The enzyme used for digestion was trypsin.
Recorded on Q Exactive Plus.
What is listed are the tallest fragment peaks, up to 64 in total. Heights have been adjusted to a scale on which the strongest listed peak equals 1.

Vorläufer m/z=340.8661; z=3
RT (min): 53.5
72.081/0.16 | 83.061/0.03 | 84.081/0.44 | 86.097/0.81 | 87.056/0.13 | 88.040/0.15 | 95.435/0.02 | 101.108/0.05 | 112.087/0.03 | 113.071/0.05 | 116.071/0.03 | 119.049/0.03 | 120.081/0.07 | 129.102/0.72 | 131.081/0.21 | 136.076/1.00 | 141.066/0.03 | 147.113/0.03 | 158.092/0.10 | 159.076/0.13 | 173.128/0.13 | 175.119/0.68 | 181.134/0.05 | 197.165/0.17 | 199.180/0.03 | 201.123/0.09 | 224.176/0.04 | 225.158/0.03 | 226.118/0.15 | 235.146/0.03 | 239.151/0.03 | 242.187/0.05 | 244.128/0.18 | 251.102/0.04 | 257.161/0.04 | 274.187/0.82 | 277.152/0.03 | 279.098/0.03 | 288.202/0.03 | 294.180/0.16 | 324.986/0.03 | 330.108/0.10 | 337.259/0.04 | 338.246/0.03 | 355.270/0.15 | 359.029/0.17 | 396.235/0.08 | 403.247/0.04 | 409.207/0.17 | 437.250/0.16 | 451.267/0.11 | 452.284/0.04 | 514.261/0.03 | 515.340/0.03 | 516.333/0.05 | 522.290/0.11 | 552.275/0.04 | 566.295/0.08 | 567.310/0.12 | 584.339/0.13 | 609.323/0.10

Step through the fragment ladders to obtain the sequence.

The neutral mass of the precursor (m/z 340.8661, 3+) is 1019.576 Da.

y series, C-terminal end first, starting from the mass of water plus a proton (19.018):
y1 175.119: +156.101 = R
y2 274.187: +99.068 = V
y3 437.250: +163.063 = Y
y4 552.275: +115.025 = D
Remainder from the last y ion to MH+: 468.31 = a gap that this step does not resolve

The b-ion series, read from the N-terminus, with a start of 1.007 (one proton):
b2 242.187: +241.180 = a mass that would fit K + L/I
b3 355.270: +113.083 = L/I
b5 584.339: +229.069 = a mass that would fit D + N
Spacing between the final b ion and MH+ minus water: 418.23 = a gap that this step does not resolve

The complement of y 552.275 lies 114.05 from b 355.270: N

The steps fix {241.180}LNDYVR, where a mass stands for residues that they leave open. I and L are not distinguished.

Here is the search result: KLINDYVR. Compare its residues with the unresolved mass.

- KL: calculated 241.179, observed 241.180
Peptide mass: 1019.576 Da (calculated).

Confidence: very high, 99%
Fragment matches:
y1	175.12
y2	274.19
y3	437.25
y4	552.28
b2	242.19
b3	355.27
b5	584.34
y1-NH3	158.09
y2-NH3	257.16
b2-H2O	224.18
b2-NH3	225.16
b3-H2O	337.26
b3-NH3	338.25
b4-NH3	452.28
b5-NH3	567.31
a1	101.11
internal-DY-CO	251.10
internal-DY	279.10
imm. V	72.08
imm. K-NH3	84.08
imm. L/I	86.10
imm. N	87.06
imm. D	88.04
imm. R-NH3	112.09
imm. Y	136.08